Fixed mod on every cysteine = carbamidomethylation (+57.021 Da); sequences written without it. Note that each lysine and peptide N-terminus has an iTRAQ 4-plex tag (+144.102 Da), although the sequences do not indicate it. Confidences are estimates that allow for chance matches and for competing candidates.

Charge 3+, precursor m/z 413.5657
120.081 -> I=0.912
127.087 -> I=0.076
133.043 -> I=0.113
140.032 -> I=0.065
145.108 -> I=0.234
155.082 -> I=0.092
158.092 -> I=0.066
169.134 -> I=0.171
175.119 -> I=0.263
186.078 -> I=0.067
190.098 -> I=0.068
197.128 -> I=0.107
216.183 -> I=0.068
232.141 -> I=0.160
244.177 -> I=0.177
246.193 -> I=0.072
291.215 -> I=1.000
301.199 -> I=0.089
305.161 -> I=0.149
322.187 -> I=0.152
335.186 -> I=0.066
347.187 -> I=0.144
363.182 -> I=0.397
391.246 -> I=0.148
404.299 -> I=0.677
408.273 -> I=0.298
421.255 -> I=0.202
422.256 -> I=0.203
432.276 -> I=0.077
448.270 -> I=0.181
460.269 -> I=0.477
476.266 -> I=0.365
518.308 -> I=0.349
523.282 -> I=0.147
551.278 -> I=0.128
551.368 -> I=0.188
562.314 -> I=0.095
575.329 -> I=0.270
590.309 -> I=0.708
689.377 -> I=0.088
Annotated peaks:
* 120.081 = immonium F
* 518.308 = y4
* 575.329 = y5
* 175.119 = y1
* 145.108 = intact tag
* 421.255 = y3
* 244.177 = b1
* 322.187 = y2
* 305.161 = y2-NH3
* 391.246 = b2
* 523.282 = a3
* 551.278 = b3
* 133.043 = immonium C(cam)
* 216.183 = a1
* 158.092 = y1-NH3
Proposed sequence: VFCIGPVFR - very strong
Modified residues: only the fixed ones
Molecular formula: C56[13C]3H91N14[15N]O12S
Monoisotopic mass: 1237.6763 Da
Precursor mass error: -0.9 ppm
Intensity explained: 36%
Protein: Aspartate--tRNA ligase, cytoplasmic (Dars1, Q922B2)
Measured neutral mass: 1237.675 Da

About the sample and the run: This one is from Mus musculus. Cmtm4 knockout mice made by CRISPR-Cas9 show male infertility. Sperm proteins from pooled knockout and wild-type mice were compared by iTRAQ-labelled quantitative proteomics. The sample: material: sperm; itraq mix: Cmtm4 knockout and wild type. The proteins had been digested by trypsin. The instrument used was Q Exactive.